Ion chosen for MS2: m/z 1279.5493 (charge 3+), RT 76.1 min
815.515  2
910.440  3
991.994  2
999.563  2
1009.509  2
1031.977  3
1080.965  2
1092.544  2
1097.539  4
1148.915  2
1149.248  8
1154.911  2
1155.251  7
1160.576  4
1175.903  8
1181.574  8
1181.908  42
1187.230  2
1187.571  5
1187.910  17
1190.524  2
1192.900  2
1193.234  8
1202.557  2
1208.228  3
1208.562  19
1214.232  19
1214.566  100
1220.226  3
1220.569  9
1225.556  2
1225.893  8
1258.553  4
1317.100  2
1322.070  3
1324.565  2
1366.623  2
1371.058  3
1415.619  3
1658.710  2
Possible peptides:
- [+229.1629]-NK[+229.1629]NS[+79.9663]DK[+229.1629]S[+79.9663]ET[+79.9663]NDEEEVT[+79.9663]VEM[+15.9949]EEK[+229.1629] [85%]
Formula: C134[13C]16H250N32[15N]4O69P4S | Calculated mass: 3835.6250 Da | Intensity explained: 7% | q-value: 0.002 | Order not shown by the fragments: N1-N3, S4-D5, K6-D11, E12-V15, E18-K22
Assignments: {"y5+": 910.440, "y6+": 1009.509, "y7+": 1190.524, "b3+": 815.515, "b5+": 1097.539, "b11++": 1080.965, "y7-H3PO4+": 1092.544, "y11-H2O+": 1658.710, "b5-H3PO4+": 999.563, "b11-H3PO4++": 1031.977}

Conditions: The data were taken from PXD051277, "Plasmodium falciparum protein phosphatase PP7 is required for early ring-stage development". The sample was obtained from Plasmodium falciparum 3D7. Experimental condition: strain: 3D7 DiCre PP7-HA:loxP; material: schizonts (saponin-lysed parasite pellet); medium: RPMI 1640 with Albumax II in human erythrocytes; extract: SMOAC phosphopeptide enrichment, basic reversed-phase fractionation; tmt channels: vehicle (DMSO) vs rapamycin-induced PP7 disruption, 5 each; fraction: fraction 4. The proteins had been digested by trypsin. Data were collected with CID fragmentation on Orbitrap Eclipse.